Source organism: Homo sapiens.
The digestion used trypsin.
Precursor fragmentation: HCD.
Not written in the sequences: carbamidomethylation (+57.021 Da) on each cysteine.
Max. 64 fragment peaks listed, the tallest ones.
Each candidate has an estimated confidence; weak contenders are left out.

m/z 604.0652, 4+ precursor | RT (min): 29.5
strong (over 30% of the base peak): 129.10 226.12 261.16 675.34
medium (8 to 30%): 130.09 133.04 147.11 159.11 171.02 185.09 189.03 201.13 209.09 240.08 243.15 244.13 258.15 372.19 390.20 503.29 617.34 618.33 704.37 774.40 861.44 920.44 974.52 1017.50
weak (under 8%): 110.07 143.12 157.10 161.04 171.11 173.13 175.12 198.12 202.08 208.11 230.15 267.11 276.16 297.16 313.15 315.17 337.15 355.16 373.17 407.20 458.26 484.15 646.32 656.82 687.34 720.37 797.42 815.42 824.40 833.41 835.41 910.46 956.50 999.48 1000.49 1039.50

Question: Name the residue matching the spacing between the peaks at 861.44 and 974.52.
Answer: That is a gap of 113.08, so it matches leucine or isoleucine (L/I) (residue mass 113.08).

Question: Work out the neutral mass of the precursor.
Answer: A neutral mass of 2412.232 Da follows from (m/z − 1.00728) × 4.

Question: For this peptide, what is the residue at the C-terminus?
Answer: The residue is lysine (K).

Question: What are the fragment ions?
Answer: 147.11 y1+; 261.16 y2+; 390.20 y3+; 503.29 y4+; 675.34 y6+; 774.40 y7+; 861.44 y8+; 974.52 y9+; 243.15 b2+; 720.37 b12++; 129.10 y1-H2O+; 130.09 y1-NH3+; 244.13 y2-NH3+; 372.19 y3-H2O+; 373.17 y3-NH3+; 226.12 b2-NH3+; 313.15 b3-NH3+; 797.42 b7-H2O+; 297.16 int. NSL-H2O; 315.17 int. NSL; 458.26 int. SLKE; 110.07 H immonium

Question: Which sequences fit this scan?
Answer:
- KNSLKEDHEETKLSVGDIENK: 99%

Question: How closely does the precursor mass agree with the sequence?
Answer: The calculated m/z is 604.0606, so the error is +7.6 ppm.

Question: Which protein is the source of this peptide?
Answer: Sodium-dependent phosphate transporter 1 (SLC20A1, Q8WUM9), residues 275 to 295.

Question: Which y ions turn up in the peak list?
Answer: y1, y2, y3, y4, y6, y7, y8 and y9.

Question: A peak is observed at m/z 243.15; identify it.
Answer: The ion observed at m/z 243.15 is b2+. It represents the first 2 residues (KN), charge 1+.